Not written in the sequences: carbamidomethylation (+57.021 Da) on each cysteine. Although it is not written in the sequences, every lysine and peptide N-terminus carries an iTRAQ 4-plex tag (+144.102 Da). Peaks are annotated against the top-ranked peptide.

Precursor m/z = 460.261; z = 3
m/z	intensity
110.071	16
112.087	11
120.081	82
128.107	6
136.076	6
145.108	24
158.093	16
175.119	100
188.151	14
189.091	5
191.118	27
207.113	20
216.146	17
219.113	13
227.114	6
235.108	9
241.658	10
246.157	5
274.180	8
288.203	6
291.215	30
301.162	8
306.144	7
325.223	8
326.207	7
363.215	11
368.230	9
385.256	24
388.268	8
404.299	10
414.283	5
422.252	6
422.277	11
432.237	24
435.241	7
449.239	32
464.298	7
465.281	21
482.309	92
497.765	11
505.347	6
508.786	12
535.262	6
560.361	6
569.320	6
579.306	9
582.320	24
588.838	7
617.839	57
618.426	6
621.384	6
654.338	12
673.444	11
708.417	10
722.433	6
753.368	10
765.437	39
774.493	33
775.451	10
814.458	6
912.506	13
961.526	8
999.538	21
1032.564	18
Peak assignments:
y1 175.12
y2 288.20
y3 385.26
y4 482.31
y4++ 241.66
y9++ 508.79
y10++ 582.32
b1 216.15
b2 363.22
b5 654.34
b7++ 449.24
b8++ 497.77
y1-NH3 158.09
y3-NH3 368.23
y4-H2O 464.30
y4-NH3 465.28
y5-NH3 621.38
y6-NH3 708.42
y7-NH3 765.44
y8-NH3 912.51
y9-NH3 999.54
b3-H2O 432.24
b4-H2O 579.31
a1 188.15
a3 422.25
internal-FS-CO 207.11
internal-FS 235.11
internal-GSR 301.16
immonium R-NH3 112.09
immonium F 120.08
tag ion 145.11
First choice: AFSFGSRPPLR 99%
Modified residues: only the fixed ones
Chemical formula: C61[13C]3H99N18[15N]O15
Calculated monoisotopic mass: 1377.7639 Da
Cleavages seen: 7 of 10
Protein match: Ciliary microtubule associated protein 1B (Cimap1b, Q5M8M2)
Protein's organism: Mus musculus

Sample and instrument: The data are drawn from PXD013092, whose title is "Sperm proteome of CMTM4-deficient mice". In terms of species, the sample is from Mus musculus. The sample: material: sperm; itraq mix: Cmtm4 knockout and wild type. Protease for the digest: trypsin. Instrument: Q Exactive.